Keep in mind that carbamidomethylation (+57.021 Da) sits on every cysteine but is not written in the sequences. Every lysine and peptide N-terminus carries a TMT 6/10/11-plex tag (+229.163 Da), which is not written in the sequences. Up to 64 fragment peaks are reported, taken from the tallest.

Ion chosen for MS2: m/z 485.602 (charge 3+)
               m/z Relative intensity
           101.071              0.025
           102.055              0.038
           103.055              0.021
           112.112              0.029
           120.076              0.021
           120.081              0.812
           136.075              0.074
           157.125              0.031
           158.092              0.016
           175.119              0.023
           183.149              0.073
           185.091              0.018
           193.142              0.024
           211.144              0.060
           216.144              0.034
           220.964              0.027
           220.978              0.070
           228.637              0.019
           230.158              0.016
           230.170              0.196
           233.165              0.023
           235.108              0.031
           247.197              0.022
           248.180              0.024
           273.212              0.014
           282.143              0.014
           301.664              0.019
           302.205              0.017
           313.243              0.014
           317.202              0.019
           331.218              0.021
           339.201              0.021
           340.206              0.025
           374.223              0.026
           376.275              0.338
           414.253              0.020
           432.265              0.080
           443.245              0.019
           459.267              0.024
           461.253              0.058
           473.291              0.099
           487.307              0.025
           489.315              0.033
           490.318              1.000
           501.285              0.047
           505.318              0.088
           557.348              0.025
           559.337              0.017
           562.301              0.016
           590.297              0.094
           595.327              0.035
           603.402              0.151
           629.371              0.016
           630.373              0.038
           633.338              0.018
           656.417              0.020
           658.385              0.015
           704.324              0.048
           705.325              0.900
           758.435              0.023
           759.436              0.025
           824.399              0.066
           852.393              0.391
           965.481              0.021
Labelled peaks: y(2) at 490.318 | b(5) at 705.325 | F immonium at 120.081 | b(6) at 852.393 | y(1) at 376.275 | cleaved tag at 230.170 | y(3) at 603.402 | y(2)-NH3 at 473.291 | b(4) at 590.297 | a(6) at 824.399 | b(3) at 461.253 | E immonium at 102.055 | b(2) at 374.223 | b(7) at 965.481 | b(3)-H2O at 443.245 | b(1) at 317.202 | y(3)^2 at 302.205 | a(4) at 562.301
Proposed peptide: SGSEDFINK [near certain, 99%]
PTMs: only the fixed ones; Chemical formula: C58[13C]8H105N13[15N]2O21; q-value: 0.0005; Order not fixed by the main ion series: none

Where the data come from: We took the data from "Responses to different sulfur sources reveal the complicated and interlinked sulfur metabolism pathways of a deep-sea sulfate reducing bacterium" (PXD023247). This one is from Oceanidesulfovibrio marinus. Enzyme used for proteolysis: trypsin. Instrument: Q Exactive Plus (fragmentation by HCD).